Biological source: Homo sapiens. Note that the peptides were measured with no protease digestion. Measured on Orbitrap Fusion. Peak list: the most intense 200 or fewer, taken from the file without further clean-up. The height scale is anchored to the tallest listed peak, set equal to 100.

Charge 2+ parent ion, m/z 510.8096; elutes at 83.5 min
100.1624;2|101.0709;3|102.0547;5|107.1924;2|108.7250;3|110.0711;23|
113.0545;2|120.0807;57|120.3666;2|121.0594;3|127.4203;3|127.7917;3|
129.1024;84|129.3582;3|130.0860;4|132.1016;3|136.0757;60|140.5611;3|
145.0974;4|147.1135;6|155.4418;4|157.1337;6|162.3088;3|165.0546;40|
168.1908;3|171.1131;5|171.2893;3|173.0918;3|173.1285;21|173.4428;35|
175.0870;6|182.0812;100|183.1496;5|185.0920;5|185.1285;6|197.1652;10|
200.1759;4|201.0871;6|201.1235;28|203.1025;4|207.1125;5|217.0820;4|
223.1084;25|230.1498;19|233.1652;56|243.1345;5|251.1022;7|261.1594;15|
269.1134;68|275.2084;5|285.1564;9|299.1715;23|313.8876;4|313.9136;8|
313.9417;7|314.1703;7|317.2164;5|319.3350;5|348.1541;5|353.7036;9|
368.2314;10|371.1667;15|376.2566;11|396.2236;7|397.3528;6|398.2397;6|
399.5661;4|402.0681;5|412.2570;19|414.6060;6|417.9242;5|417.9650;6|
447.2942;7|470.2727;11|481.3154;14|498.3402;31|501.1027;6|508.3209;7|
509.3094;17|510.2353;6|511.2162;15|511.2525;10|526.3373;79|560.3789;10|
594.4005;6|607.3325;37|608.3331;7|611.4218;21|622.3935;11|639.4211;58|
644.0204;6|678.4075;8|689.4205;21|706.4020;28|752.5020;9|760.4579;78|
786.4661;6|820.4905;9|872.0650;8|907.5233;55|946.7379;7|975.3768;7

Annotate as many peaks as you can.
{"129.10": "y1-H2O", "760.46": "y7", "120.08": "F immonium", "233.17": "a2", "907.52": "y8", "689.42": "y6", "261.16": "b2", "376.26": "y3", "560.38": "y5", "447.29": "y4", "314.17": "internal-AEL", "147.11": "y1", "275.21": "y2", "348.15": "internal-FAE", "102.05": "E immonium", "130.09": "y1-NH3"}

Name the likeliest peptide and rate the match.
1. IFAELATKK (prob. 99%)